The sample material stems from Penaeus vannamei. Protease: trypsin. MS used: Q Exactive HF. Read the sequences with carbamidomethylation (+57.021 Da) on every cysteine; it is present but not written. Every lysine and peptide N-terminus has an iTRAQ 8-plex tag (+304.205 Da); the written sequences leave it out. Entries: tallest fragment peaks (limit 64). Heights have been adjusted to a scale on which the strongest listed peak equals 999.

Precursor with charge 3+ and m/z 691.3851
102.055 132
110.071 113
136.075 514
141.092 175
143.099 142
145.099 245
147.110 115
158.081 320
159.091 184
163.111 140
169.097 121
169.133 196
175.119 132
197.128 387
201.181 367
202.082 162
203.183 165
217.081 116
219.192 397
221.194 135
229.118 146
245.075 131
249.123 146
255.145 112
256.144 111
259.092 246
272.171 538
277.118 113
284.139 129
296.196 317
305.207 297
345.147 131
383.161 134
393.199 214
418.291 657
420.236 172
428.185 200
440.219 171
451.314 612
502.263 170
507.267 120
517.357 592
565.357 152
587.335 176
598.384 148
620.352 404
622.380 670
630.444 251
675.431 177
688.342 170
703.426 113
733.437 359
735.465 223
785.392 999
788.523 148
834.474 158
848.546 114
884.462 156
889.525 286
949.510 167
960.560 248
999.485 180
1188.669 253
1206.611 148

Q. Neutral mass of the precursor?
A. (m/z − 1.00728) × 3 = 2071.133 Da.

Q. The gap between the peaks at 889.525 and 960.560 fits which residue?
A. A residue mass of 71.037, that of alanine (A), matches the observed gap of 71.035.

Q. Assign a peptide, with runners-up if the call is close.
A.
#1 IVLGSDALDVPWTEPR (confidence 0.99)

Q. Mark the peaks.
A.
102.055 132 immonium E
110.071 113 ?
136.075 514 ?
141.092 175 ?
143.099 142 ?
145.099 245 ?
147.110 115 ?
158.081 320 ?
159.091 184 immonium W
163.111 140 ?
169.097 121 ?
169.133 196 ?
175.119 132 y1
197.128 387 ?
201.181 367 ?
202.082 162 ?
203.183 165 ?
217.081 116 ?
219.192 397 ?
221.194 135 ?
229.118 146 ?
245.075 131 ?
249.123 146 ?
255.145 112 y2-NH3
256.144 111 ?
259.092 246 ?
272.171 538 y2
277.118 113 ?
284.139 129 ?
296.196 317 ?
305.207 297 ?
345.147 131 ?
383.161 134 ?
393.199 214 y6++
418.291 657 b1
420.236 172 ?
428.185 200 ?
440.219 171 ?
451.314 612 ?
502.263 170 y4
507.267 120 ?
517.357 592 b2
565.357 152 ?
587.335 176 ?
598.384 148 ?
620.352 404 ?
622.380 670 ?
630.444 251 b3
675.431 177 ?
688.342 170 y5
703.426 113 ?
733.437 359 ?
735.465 223 ?
785.392 999 y6
788.523 148 ?
834.474 158 ?
848.546 114 ?
884.462 156 y7
889.525 286 b6
949.510 167 ?
960.560 248 b7
999.485 180 y8
1188.669 253 b9
1206.611 148 ?

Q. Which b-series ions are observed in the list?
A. b1, b2, b3, b6, b7 and b9.